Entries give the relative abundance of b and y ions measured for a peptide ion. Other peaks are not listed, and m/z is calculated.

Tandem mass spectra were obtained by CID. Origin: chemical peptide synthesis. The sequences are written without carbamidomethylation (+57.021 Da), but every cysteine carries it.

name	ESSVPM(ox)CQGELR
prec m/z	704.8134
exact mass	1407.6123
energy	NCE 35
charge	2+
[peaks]
288.2030 [4] (y2),
304.1139 [1] (b3),
403.1823 [8] (b4),
417.2456 [2] (y3),
474.2671 [4] (y4),
503.7259 [97] (y8²⁺),
553.2601 [8] (y9²⁺),
596.7761 [4] (y10²⁺),
602.3256 [3] (y5),
640.2921 [4] (y11²⁺),
647.2705 [1] (b6),
762.3563 [4] (y6),
909.3917 [3] (y7),
935.3597 [1] (b8),
1006.4445 [100] (y8),
1105.5128 [2] (y9),
1234.5078 [2] (b11)
$$$$

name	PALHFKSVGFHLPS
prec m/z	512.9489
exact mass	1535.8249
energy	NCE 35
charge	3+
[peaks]
169.0972 [1] (b2),
203.1026 [17] (y2),
282.1812 [1] (b3),
316.1867 [2] (y3),
347.7054 [4] (b6²⁺),
391.2214 [2] (b7²⁺),
419.2401 [3] (b4),
440.7556 [3] (b8²⁺),
453.2456 [2] (y4),
469.2664 [2] (b9²⁺),
486.2691 [5] (y9²⁺),
559.8033 [1] (y10²⁺),
566.3085 [4] (b5),
600.3140 [9] (y5),
611.3300 [8] (b11²⁺),
628.3328 [4] (y11²⁺),
657.3355 [4] (y6),
667.8720 [100] (b12²⁺),
684.8748 [9] (y12²⁺),
694.4035 [2] (b6),
716.3984 [3] (b13²⁺),
720.3933 [5] (y13²⁺),
843.4359 [3] (y8)
$$$$

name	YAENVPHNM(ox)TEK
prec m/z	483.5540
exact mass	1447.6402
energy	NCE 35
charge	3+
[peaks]
235.1077 [14] (b2),
364.1503 [2] (b3),
388.1738 [1] (y6²⁺),
436.7002 [17] (y7²⁺),
478.1932 [4] (b4),
543.2559 [13] (y9²⁺),
577.2617 [2] (b5),
607.7772 [100] (y10²⁺),
638.2814 [2] (y5),
643.2957 [61] (y11²⁺),
651.7746 [1] (b11²⁺),
872.3931 [8] (y7)
$$$$

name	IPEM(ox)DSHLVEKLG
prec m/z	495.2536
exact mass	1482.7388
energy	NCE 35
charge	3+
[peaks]
329.7103 [3] (y6²⁺),
398.2398 [3] (y7²⁺),
413.6736 [18] (b7²⁺),
441.7558 [33] (y8²⁺),
446.2609 [18] (y4),
470.2157 [79] (b8²⁺),
487.2221 [24] (b4),
545.3293 [18] (y5),
572.7870 [6] (y10²⁺),
602.2490 [18] (b5),
637.3083 [24] (y11²⁺),
648.3187 [55] (b11²⁺),
658.4134 [12] (y6),
685.8347 [100] (y12²⁺),
704.8607 [30] (b12²⁺),
826.3400 [9] (b7)
$$$$

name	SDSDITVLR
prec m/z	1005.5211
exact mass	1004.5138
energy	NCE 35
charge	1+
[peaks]
387.2714 [4] (y3),
405.1252 [2] (b4),
488.3191 [4] (y4),
518.2093 [2] (b5),
601.4032 [85] (y5),
619.2570 [2] (b6),
716.4301 [2] (y6),
718.3254 [2] (b7),
803.4622 [100] (y7),
831.4094 [1] (b8)
$$$$

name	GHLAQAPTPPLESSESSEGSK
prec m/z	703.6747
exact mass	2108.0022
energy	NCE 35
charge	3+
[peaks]
291.1663 [1] (y3),
308.1717 [1] (b3),
388.7061 [2] (b8²⁺),
420.2089 [2] (y4),
437.2325 [2] (b9²⁺),
507.2409 [7] (y5),
542.3009 [3] (b11²⁺),
578.3045 [8] (b6),
594.2729 [7] (y6),
606.8222 [11] (b12²⁺),
650.3383 [6] (b13²⁺),
667.3095 [100] (y13²⁺),
675.3573 [2] (b7),
693.8542 [4] (b14²⁺),
723.3156 [5] (y7),
758.3755 [15] (b15²⁺),
766.3597 [9] (y15²⁺),
776.4050 [36] (b8),
801.8915 [10] (b16²⁺),
810.3476 [5] (y8),
845.4076 [2] (b17²⁺),
897.3796 [9] (y9),
901.4261 [2] (y18²⁺),
909.9288 [3] (b18²⁺),
938.4396 [1] (b19²⁺),
981.9556 [2] (b20²⁺),
1026.4222 [5] (y10),
1236.5590 [6] (y12),
1333.6118 [2] (y13)
$$$$

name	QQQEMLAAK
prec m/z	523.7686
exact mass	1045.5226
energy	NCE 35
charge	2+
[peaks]
218.1499 [3] (y2),
289.1870 [9] (y3),
395.7100 [3] (y7²⁺),
402.2711 [7] (y4),
514.2256 [100] (b4),
533.3116 [5] (y5),
662.3542 [5] (y6),
790.4128 [4] (y7)
$$$$

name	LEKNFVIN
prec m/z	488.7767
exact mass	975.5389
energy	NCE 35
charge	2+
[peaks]
243.1339 [27] (b2),
246.1448 [39] (y2),
345.2133 [6] (y3),
366.2080 [7] (b6²⁺),
371.2289 [29] (b3),
422.7500 [13] (b7²⁺),
432.2347 [5] (y7²⁺),
606.3246 [5] (y5),
632.3402 [12] (b5),
731.4086 [65] (b6),
734.4196 [64] (y6),
844.4927 [100] (b7),
863.4622 [8] (y7)
$$$$

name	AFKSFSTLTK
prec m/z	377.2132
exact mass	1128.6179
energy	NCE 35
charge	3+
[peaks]
147.1128 [2] (y1),
181.1259 [2] (y3²⁺),
219.1128 [20] (b2),
231.6497 [12] (y4²⁺),
248.1605 [15] (y2),
275.1658 [10] (y5²⁺),
291.1577 [10] (b5²⁺),
334.6738 [12] (b6²⁺),
348.7000 [24] (y6²⁺),
361.2445 [39] (y3),
385.1976 [2] (b7²⁺),
434.2398 [2] (b4),
456.2635 [100] (y8²⁺),
462.2922 [41] (y4),
492.2635 [5] (b9²⁺),
529.7977 [51] (y9²⁺),
549.3243 [17] (y5),
581.3082 [10] (b5),
668.3402 [7] (b6),
769.3879 [2] (b7),
783.4247 [5] (y7)
$$$$

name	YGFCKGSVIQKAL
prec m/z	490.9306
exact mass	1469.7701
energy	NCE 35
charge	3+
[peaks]
203.1390 [2] (y2),
221.0921 [8] (b2),
230.1499 [1] (y4²⁺),
286.6920 [14] (y5²⁺),
328.6467 [2] (b5²⁺),
331.2340 [7] (y3),
336.2262 [3] (y6²⁺),
357.1574 [1] (b6²⁺),
368.1605 [4] (b3),
400.6734 [3] (b7²⁺),
450.2076 [10] (b8²⁺),
459.2926 [27] (y4),
472.3004 [5] (y9²⁺),
506.7497 [6] (b9²⁺),
528.1911 [6] (b4),
552.3157 [15] (y10²⁺),
570.7789 [6] (b10²⁺),
572.3766 [35] (y5),
625.8499 [39] (y11²⁺),
634.8264 [3] (b11²⁺),
654.3607 [100] (y12²⁺),
656.2861 [6] (b5),
670.3450 [33] (b12²⁺),
671.4450 [12] (y6),
713.3076 [2] (b6),
800.3396 [6] (b7),
815.4985 [2] (y8),
899.4080 [13] (b8),
1140.5507 [1] (b10)
$$$$

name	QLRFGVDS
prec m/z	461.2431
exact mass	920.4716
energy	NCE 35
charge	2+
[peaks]
221.0768 [72] (y2),
242.1499 [8] (b2),
320.1452 [2] (y3),
351.2083 [5] (b6²⁺),
377.1667 [4] (y4),
397.2138 [3] (y7²⁺),
398.2510 [17] (b3),
408.7218 [100] (b7²⁺),
524.2351 [16] (y5),
545.3195 [5] (b4),
602.3409 [5] (b5),
680.3362 [26] (y6),
701.4093 [51] (b6),
793.4203 [2] (y7),
816.4363 [10] (b7)
$$$$

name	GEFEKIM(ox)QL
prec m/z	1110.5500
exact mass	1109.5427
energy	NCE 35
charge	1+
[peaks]
334.1397 [2] (b3),
463.1823 [14] (b4),
520.2800 [3] (y4),
591.2773 [22] (b5),
648.3749 [19] (y5),
704.3614 [100] (b6),
777.4175 [8] (y6),
851.3968 [39] (b7),
924.4859 [21] (y7),
979.4553 [63] (b8),
1053.5286 [1] (y8)
$$$$

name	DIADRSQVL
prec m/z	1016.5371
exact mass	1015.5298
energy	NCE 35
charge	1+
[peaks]
571.2834 [6] (b5),
602.3621 [45] (y5),
658.3155 [3] (b6),
717.3890 [1] (y6),
786.3741 [6] (b7),
788.4261 [6] (y7),
885.4424 [14] (b8),
901.5101 [100] (y8)
$$$$

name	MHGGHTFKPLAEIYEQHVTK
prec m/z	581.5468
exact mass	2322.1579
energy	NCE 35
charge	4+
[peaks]
248.1605 [6] (y2),
269.1067 [23] (b2),
311.1317 [1] (b6²⁺),
347.2289 [5] (y3),
371.1981 [3] (y6²⁺),
383.1496 [1] (b4),
436.2169 [5] (b12³⁺),
444.2382 [3] (y11³⁺),
448.7134 [6] (b8²⁺),
452.7298 [16] (y7²⁺),
473.9116 [10] (b13³⁺),
476.5891 [10] (y12³⁺),
484.2878 [9] (y4),
497.2398 [1] (b9²⁺),
509.2718 [17] (y8²⁺),
519.2875 [5] (y13³⁺),
520.2085 [8] (b5),
528.2660 [5] (b14³⁺),
553.7819 [4] (b10²⁺),
568.3103 [27] (y14³⁺),
571.2802 [5] (b15³⁺),
589.3004 [1] (b11²⁺),
601.9929 [6] (y15³⁺),
609.3117 [5] (y10²⁺),
612.3464 [13] (y5),
621.2562 [3] (b6),
653.8217 [38] (b12²⁺),
659.6527 [14] (b17³⁺),
665.8537 [3] (y11²⁺),
666.6863 [5] (y17³⁺),
685.6935 [100] (y18³⁺),
692.6755 [23] (b18³⁺),
710.3637 [36] (b13²⁺),
714.3801 [36] (y12²⁺),
726.3581 [22] (b19³⁺),
731.3798 [55] (y19³⁺),
741.3890 [26] (y6),
768.3246 [6] (b7),
778.4276 [8] (y13²⁺),
791.8954 [8] (b14²⁺),
851.9618 [5] (y14²⁺),
856.4167 [8] (b15²⁺),
896.4196 [4] (b8),
902.4856 [4] (y15²⁺),
904.4523 [26] (y7),
920.4460 [5] (b16²⁺),
1017.5364 [4] (y8),
1038.5096 [3] (b18²⁺)
$$$$